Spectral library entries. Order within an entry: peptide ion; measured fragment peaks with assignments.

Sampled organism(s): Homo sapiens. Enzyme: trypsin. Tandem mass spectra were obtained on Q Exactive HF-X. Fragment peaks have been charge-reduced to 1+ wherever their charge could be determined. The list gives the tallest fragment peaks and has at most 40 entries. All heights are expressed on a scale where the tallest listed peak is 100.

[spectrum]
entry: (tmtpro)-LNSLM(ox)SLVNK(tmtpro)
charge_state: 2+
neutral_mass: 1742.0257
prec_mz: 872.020
MZ;norm. int.;label
230.171;43;
232.177;12;
233.180;21;
305.214;54;cleaved tag
323.225;13;
388.288;21;
390.304;29;a1
418.299;66;b1
451.321;67;y1
532.343;29;b2
565.364;64;y2
591.381;11;a3
619.375;41;b3
664.433;39;y3
704.464;25;a4
732.459;44;b4
777.517;23;y4
790.504;16;
815.498;31;b5-CH4SO
864.552;33;y5
879.495;13;b5
884.513;11;
902.529;25;b6-CH4SO
947.587;33;y6-CH4SO
966.526;14;b6
997.600;17;
1015.614;29;b7-CH4SO
1060.672;11;y7-CH4SO
1079.610;14;b7
1114.682;29;b8-CH4SO
1261.746;16;y9-CH4SO
1505.891;20;
1517.900;56;
1522.915;83;
1581.893;11;
1586.911;21;
1608.961;12;
1662.011;14;
1679.037;100;
1743.033;31;prec
Chance of being right: 99%

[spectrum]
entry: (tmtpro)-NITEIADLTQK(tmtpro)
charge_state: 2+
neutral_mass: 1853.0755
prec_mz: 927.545
MZ;norm. int.;label
110.072;20;
120.081;10;
175.119;17;
230.170;53;
232.177;13;
233.180;23;
305.214;52;cleaved tag
323.225;13;
388.288;15;
391.262;11;a1
404.283;12;
418.298;9;
419.258;100;b1
451.320;100;y1
504.347;34;a2
532.343;55;b2
562.352;10;y2-NH3
579.380;31;y2
633.390;28;b3
680.428;43;y3
734.438;14;a4
762.433;86;b4
793.511;49;y4
847.523;10;a5
863.518;16;
875.517;50;b5
908.538;24;y5
946.555;32;b6
979.576;38;y6
1061.582;86;b7
1092.659;17;y7
1174.667;24;b8
1275.713;15;b9
1322.750;19;y9
1403.771;9;b10
1679.946;12;
1692.949;59;
1696.960;58;
1837.058;15;
1854.086;83;prec
Chance of being right: 99%

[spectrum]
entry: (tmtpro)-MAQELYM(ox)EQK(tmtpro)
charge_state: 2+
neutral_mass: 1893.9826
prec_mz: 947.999
MZ;norm. int.;label
138.055;19;
175.119;85;
230.170;60;
232.177;13;
233.180;25;
288.203;100;
305.214;77;cleaved tag
387.237;27;
387.271;65;
388.288;23;
390.304;14;
408.260;28;a1
418.298;36;
427.252;23;
436.255;75;b1
451.321;74;y1
502.299;26;
507.293;42;b2
548.373;46;
559.320;89;
579.380;32;y2
635.351;41;b3
708.422;25;y3
736.397;14;a4
764.394;84;b4
791.456;43;y4-CH4SO
877.478;77;b5
954.523;41;y5-CH4SO
1013.547;30;
1040.541;51;b6
1067.603;20;y6-CH4SO
1123.578;14;b7-CH4SO
1252.620;16;b8-CH4SO
1329.686;29;
1670.859;53;
1675.870;80;
1734.843;43;
1739.854;69;
1831.995;78;
1895.976;48;
Chance of being right: 99%

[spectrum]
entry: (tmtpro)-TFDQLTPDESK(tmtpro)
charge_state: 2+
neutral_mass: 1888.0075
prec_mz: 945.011
MZ;norm. int.;label
226.130;11;
230.170;24;
235.119;15;
305.214;19;cleaved tag
357.225;10;
406.262;13;b1
451.321;26;y1
461.316;19;
504.358;15;
538.353;10;y2
559.316;14;
576.343;60;
577.274;11;
667.396;12;y3
668.359;30;b3
699.412;9;
716.438;91;
742.418;100;
778.464;47;
796.418;24;b4
824.390;9;
861.462;11;y5-H2O
879.476;47;y5
909.501;19;b5
923.538;18;
934.565;32;
966.525;12;
980.519;11;y6
1010.548;18;b6
1021.597;69;
1030.507;14;
1075.529;10;
1120.611;9;
1124.624;14;
1134.681;61;
1186.559;13;
1281.750;48;
1400.656;11;
1732.896;14;
1889.024;14;prec
Chance of being right: 99%